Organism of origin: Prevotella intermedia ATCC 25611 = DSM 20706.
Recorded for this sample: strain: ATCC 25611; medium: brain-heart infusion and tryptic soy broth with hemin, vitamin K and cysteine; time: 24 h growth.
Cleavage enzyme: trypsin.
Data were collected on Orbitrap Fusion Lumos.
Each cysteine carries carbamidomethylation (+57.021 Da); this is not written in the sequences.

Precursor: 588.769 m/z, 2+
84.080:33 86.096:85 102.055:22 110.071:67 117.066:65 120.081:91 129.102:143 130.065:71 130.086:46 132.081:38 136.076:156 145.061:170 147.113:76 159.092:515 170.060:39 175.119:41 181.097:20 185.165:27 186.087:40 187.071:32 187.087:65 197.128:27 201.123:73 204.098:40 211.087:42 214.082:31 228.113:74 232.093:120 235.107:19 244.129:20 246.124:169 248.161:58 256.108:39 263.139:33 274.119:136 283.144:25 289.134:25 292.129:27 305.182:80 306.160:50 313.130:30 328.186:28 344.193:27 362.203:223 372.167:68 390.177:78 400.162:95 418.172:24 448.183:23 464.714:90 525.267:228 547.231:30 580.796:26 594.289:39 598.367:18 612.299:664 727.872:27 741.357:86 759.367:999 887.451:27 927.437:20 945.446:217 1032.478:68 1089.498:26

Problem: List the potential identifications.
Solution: SGSWFSYGGTK
ID confidence: 0.99
Close rivals: none in contention

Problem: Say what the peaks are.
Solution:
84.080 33 imm(K-NH3)
86.096 85 n/a
102.055 22 n/a
110.071 67 n/a
117.066 65 a2+
120.081 91 imm(F)
129.102 143 y1-H2O+
130.065 71 n/a
130.086 46 y1-NH3+
132.081 38 n/a
136.076 156 imm(Y)
145.061 170 b2+
147.113 76 y1+
159.092 515 imm(W)
170.060 39 n/a
175.119 41 n/a
181.097 20 n/a
185.165 27 n/a
186.087 40 n/a
187.071 32 n/a
187.087 65 n/a
197.128 27 n/a
201.123 73 n/a
204.098 40 a3+
211.087 42 n/a
214.082 31 b3-H2O+
228.113 74 n/a
232.093 120 b3+
235.107 19 internal FS
244.129 20 n/a
246.124 169 internal SW-CO
248.161 58 y2+
256.108 39 internal SW-H2O
263.139 33 y5++
274.119 136 internal SW
283.144 25 n/a
289.134 25 n/a
292.129 27 n/a
305.182 80 y3+
306.160 50 n/a
313.130 30 n/a
328.186 28 n/a
344.193 27 y4-H2O+
362.203 223 y4+
372.167 68 n/a
390.177 78 a4+
400.162 95 b4-H2O+
418.172 24 b4+
448.183 23 n/a
464.714 90 y8-NH3++
525.267 228 y5+
547.231 30 b5-H2O+
580.796 26 n/a
594.289 39 y6-H2O+
598.367 18 n/a
612.299 664 y6+
727.872 27 n/a
741.357 86 y7-H2O+
759.367 999 y7+
887.451 27 n/a
927.437 20 y8-H2O+
945.446 217 y8+
1032.478 68 y9+
1089.498 26 y10+

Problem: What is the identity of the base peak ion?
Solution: m/z 759.367 is assigned as y7+, that is, the last 7 residues (FSYGGTK), charge 1+.

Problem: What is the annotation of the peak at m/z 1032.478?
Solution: That peak, m/z 1032.478, is y9+: the last 9 residues (SWFSYGGTK), charge 1+.

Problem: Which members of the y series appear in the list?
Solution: y1, y2, y3, y4, y5, y6, y7, y8, y9 and y10.